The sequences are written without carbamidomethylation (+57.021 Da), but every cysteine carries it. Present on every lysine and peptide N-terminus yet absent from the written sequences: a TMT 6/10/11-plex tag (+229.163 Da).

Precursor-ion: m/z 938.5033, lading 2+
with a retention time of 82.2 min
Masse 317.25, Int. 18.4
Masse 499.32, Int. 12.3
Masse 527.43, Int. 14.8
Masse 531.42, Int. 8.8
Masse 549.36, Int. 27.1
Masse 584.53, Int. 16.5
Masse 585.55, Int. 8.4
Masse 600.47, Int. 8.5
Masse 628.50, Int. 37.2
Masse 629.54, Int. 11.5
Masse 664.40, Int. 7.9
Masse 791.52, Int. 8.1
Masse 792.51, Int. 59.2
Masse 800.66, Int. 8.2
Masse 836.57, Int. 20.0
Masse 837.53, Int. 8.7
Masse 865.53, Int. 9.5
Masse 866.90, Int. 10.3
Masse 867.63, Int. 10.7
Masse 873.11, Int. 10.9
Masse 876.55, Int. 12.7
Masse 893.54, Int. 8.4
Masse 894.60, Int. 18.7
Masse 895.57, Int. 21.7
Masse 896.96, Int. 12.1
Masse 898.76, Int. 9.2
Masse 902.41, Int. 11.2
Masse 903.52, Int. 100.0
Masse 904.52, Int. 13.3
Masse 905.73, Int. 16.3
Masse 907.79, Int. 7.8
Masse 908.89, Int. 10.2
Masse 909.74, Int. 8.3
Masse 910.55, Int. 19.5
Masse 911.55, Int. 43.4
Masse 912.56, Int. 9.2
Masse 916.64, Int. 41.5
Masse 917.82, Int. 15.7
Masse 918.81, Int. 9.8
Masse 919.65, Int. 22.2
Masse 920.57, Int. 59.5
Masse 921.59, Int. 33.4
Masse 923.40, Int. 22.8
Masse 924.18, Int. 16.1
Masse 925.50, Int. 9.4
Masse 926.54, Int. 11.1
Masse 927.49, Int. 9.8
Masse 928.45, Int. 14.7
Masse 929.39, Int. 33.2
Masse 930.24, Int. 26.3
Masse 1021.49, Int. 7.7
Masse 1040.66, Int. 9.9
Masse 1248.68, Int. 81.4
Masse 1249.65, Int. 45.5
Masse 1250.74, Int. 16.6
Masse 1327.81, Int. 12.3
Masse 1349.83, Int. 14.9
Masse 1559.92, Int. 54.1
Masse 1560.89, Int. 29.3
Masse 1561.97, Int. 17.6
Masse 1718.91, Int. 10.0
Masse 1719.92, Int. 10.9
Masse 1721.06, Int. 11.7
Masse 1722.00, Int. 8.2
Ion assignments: 549.36: y4; 836.57: y7 +SAE; 1248.68: y11; 1349.83: y12 +T; 1559.92: y14 +PL; 317.25: b1 +S; 527.43: b3 +PL; 628.50: b4 +T; 1040.66: b8; 1327.81: b11 +SAE; 664.40: b11 2+; 531.42: y4-H2O; 499.32: a3; 600.47: a4; 929.39: parent-H2O 2+; 629.54: b4 isotope; 837.53: y7 isotope; 1249.65: y11 isotope; 1560.89: y14 isotope
Putative IDs:
#1 SPLTPSEVSAELFNR	90%
PTMs: only the fixed ones
Calculated mass: 1874.9941 Da
Bond coverage: 5 of 14

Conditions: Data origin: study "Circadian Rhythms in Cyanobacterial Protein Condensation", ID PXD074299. Sampled organism(s): Synechococcus elongatus PCC 7942 = FACHB-805. Sample details: strain: PCC 7942; time: dawn; extract: soluble supernatant fraction. The protein sample was treated with trypsin for digestion. Data were collected with CID fragmentation on Orbitrap Fusion Lumos. Fragment m/z values are accurate only to about 0.5.